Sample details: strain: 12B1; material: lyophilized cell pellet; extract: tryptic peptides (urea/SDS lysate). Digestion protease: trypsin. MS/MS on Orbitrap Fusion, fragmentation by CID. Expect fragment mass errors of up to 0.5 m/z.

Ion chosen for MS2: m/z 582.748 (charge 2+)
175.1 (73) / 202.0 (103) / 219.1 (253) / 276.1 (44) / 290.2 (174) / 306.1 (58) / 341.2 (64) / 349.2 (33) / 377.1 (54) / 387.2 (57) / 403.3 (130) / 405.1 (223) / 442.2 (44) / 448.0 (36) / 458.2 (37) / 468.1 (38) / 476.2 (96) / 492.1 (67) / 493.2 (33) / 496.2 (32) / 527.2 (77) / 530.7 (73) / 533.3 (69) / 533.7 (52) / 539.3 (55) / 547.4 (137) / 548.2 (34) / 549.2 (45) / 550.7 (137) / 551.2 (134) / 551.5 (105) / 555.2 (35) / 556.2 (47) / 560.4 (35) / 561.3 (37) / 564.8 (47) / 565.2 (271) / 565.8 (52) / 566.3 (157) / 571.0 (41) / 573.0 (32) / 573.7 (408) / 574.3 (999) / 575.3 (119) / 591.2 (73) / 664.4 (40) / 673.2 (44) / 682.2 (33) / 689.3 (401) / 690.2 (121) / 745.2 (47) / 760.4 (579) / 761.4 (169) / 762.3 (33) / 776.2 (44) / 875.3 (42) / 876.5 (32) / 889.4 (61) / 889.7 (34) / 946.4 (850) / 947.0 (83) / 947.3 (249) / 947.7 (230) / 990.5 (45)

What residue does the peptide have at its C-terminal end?
R, arginine.

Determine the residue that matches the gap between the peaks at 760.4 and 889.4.
The observed gap, 129.0, agrees with the residue mass of glutamate (E), 129.0.

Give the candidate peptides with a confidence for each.
AM(+15.99)GEADGNLDR [near certain, 99%]

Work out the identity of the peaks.
175.1: y1; 219.1: b2; 276.1: b3; 290.2: y2; 387.2: b4-18; 403.3: y3; 405.1: b4; 458.2: b5-18; 476.2: b5; 547.4: y10^2; 573.7: parent-18^2; 574.3: y5; 575.3: y5 13C; 591.2: b6; 689.3: y6; 690.2: y6 13C; 745.2: b8-17; 760.4: y7; 761.4: y7 13C; 762.3: b8; 875.3: b9; 889.4: y8; 946.4: y9; 990.5: b10

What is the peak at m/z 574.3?
The peak at m/z 574.3 is y5: the last 5 residues (GNLDR), charge 1+.

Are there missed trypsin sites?
Count: 0.